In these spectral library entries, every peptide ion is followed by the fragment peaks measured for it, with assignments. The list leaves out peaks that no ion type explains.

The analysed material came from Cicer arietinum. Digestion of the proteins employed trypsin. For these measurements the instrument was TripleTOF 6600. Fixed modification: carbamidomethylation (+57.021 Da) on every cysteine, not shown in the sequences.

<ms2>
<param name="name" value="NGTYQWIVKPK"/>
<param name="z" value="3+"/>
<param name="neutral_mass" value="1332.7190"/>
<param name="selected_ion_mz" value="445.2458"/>
<mz_array>129.102 130.084 136.076 172.069 244.167 255.109 372.259 385.750 441.272 471.323 584.420 610.345 732.314 770.494 898.552 1061.620</mz_array>
<intensity_array>34 26 30 17 100 17 34 26 9 86 30 30 17 56 13 34</intensity_array>
<ann>"y1-H2O" "y1-NH3" "imm(Y)" "b2" "y2" "b3-H2O" "y3" "y6++" "y7-NH3++" "y4" "y5" "y10++" "b6-H2O" "y6" "y7" "y8"</ann>
</ms2>
Conf.: very high, 99%

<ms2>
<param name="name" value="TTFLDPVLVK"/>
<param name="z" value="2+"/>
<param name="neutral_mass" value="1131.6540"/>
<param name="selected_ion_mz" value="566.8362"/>
<mz_array>120.081 129.102 130.087 147.113 169.134 175.108 185.093 197.130 203.104 213.087 213.163 221.129 228.172 231.112 233.165 246.182 249.125 261.161 310.214 312.157 326.174 332.162 350.173 359.267 376.186 409.282 425.238 435.259 458.331 463.255 555.387 560.273 578.281 652.405 670.416 783.498 930.567 1031.619</mz_array>
<intensity_array>47 3 29 8 6 44 15 8 36 2 1 11 2 2 17 9 7 8 14 9 2 27 9 12 10 9 13 2 2 2 72 2 3 2 53 56 100 5</intensity_array>
<ann>"imm(F)" "y1-H2O" "y1-NH3" "y1" "int. PV-CO" "a2" "b2-H2O" "int. PV" "b2" "int. DP" "int. VL" "int. TF-CO" "y2-H2O" "int. TF-H2O" "int. FL-CO" "y2" "int. TF" "int. FL" "int. PVL" "int. DPV" "int. LDP" "b3-H2O" "b3" "y3" "int. FLD" "int. PVLV" "int. LDPV" "a4" "y4" "b4" "y5" "b5-H2O" "b5" "y6-H2O" "y6" "y7" "y8" "y9"</ann>
</ms2>
Conf.: very high, 99%

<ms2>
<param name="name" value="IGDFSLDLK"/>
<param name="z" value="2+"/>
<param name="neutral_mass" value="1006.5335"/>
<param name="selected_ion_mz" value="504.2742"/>
<mz_array>171.110 260.194 263.102 575.333 615.301 722.411 837.432 894.453</mz_array>
<intensity_array>6 19 3 9 3 9 38 100</intensity_array>
<ann>"b2" "y2" "int. DF" "y5" "b6-H2O" "y6" "y7" "y8"</ann>
</ms2>
Conf.: very high, 99%